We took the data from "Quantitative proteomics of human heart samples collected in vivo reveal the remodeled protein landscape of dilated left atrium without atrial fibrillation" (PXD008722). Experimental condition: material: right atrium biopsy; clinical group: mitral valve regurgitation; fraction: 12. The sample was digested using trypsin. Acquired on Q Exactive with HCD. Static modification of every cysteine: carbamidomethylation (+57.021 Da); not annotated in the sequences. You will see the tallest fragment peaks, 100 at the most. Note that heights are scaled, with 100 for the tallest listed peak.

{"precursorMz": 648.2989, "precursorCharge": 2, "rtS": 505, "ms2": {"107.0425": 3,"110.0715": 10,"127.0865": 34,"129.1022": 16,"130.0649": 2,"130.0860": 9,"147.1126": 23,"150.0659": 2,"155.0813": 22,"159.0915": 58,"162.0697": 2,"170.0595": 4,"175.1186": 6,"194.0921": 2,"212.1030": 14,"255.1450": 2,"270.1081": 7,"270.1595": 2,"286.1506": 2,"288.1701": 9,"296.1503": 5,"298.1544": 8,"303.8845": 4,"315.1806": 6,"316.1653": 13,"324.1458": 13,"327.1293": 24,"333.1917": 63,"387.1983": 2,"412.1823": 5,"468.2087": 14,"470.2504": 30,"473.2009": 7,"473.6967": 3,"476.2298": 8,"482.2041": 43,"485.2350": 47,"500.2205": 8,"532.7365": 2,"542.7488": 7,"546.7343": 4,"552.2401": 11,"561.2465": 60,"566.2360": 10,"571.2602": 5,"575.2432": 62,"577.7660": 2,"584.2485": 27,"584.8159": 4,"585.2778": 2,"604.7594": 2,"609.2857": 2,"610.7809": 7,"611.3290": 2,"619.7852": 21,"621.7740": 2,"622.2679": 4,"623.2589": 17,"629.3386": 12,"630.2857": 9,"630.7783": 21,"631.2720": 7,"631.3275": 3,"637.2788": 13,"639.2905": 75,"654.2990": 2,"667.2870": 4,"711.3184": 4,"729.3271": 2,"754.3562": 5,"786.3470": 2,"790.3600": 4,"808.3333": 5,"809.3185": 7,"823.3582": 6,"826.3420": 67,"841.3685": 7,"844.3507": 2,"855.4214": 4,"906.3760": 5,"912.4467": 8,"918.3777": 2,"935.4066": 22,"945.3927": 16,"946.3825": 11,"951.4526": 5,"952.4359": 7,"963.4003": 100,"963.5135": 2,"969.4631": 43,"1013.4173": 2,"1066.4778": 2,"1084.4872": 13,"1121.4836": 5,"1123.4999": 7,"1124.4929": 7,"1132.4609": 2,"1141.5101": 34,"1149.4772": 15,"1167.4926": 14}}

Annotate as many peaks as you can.
imm H	110.0715
a2	127.0865
y1-H2O	129.1022
y1-NH3	130.0860
y1	147.1126
b2	155.0813
imm W	159.0915
b3-H2O	194.0921
b3	212.1030
int(PGD)	270.1081
int(HW-CO)	296.1503
y2-H2O	315.1806
y2-NH3	316.1653
int(HW)	324.1458
b4	327.1293
y2	333.1917
y3	470.2504
b10-H2O^2	473.2009
y8-H2O^2	476.2298
b10^2	482.2041
y8^2	485.2350
y9^2	542.7488
b11-H2O^2	566.2360
y10^2	571.2602
b11^2	575.2432
y4	585.2778
y11-H2O^2	610.7809
y11^2	619.7852
precursor-H2O^2	639.2905
b8	711.3184
b9-H2O	808.3333
b9-NH3	809.3185
b9	826.3420
y6	855.4214
y7	912.4467
a10	935.4066
b10-H2O	945.3927
b10-NH3	946.3825
y8-H2O	951.4526
y8-NH3	952.4359
b10	963.4003
y8	969.4631
y9-H2O	1066.4778
y9	1084.4872
a11	1121.4836
y10-H2O	1123.4999
y10-NH3	1124.4929
b11-NH3	1132.4609
y10	1141.5101
b11	1149.4772

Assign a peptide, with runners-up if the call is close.
GPGDGGNRDHWK
Est. probability: 99%

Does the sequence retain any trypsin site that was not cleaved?
The peptide has 1, after R8.

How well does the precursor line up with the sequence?
Theory gives m/z 648.2974; the error is then +2.3 ppm.